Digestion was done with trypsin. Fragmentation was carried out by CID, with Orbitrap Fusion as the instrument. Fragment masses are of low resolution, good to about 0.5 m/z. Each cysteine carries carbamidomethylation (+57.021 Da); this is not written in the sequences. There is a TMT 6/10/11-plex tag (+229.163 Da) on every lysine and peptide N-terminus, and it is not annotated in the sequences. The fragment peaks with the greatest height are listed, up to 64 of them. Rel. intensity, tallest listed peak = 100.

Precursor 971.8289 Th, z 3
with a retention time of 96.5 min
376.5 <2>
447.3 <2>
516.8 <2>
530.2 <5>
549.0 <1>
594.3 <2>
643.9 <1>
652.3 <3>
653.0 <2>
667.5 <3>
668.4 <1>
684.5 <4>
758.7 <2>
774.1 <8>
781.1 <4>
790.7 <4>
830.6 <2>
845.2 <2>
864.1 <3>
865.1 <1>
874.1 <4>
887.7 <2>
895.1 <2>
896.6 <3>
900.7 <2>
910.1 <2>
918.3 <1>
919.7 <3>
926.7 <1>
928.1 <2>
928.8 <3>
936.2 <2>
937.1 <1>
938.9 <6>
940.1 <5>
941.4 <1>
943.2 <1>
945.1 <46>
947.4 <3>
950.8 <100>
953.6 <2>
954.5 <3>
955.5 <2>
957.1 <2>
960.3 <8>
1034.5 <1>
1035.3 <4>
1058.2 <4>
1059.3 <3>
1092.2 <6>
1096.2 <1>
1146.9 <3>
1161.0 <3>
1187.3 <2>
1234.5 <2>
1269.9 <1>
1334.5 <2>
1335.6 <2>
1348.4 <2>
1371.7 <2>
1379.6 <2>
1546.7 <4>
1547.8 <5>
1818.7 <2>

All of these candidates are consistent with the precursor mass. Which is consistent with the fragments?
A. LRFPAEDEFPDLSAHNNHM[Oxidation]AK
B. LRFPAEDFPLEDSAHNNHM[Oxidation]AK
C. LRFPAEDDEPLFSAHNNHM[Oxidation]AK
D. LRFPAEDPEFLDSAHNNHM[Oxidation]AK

A
b and y ions with a match: 25 for A, 18 for B, 18 for C and 17 for D.

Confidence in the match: 0.99
Annotation: 1092.2 [b17^2], 874.1 [b13^2], 684.5 [y10^2], 790.7 [y12^2], 1546.7 [b11], 1035.3 [b16^2], 919.7 [y14-18^2], 928.8 [y14^2], 864.1 [y13^2], 1161.0 [b18^2], 1334.5 [b9], 830.6 [b12^2], 1335.6 [b9 iso1]